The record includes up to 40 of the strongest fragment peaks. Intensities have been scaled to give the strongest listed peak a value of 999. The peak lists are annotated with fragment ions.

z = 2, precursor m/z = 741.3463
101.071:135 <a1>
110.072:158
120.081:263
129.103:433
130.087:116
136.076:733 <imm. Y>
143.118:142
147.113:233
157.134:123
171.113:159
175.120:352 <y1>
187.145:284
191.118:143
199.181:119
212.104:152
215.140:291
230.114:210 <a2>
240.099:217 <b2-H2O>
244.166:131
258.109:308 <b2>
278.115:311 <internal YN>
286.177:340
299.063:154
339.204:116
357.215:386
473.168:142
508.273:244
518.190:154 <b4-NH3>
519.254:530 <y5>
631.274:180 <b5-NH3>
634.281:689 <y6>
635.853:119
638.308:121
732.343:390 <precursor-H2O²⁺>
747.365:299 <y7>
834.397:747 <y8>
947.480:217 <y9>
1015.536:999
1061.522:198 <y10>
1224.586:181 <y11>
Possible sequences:
1. QEYNLSIN[+0.9840]GGTER (confident)
PTMs: deamidation on N8
Elemental formula: C61H96N18O25
Monoisotopic mass: 1480.6794 Da
Error: -0.9 ppm
Intensity explained: 52%
Backbone bonds with an ion: 8 of 12
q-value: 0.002
Precursor neutral mass: 1480.678 Da
Residues the ladder does not order: Q1-E2, G9-E12

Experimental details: Recorded for this sample: organism: mouse cecal microbiota; treatment: 100% U-13C glucose labelling; medium: deoxygenated M9 medium with 0.3 g/L sodium thioglycolate; setting: anaerobic incubation. The peptides result from digestion with trypsin. Recorded with HCD fragmentation (instrument: Orbitrap Fusion Lumos).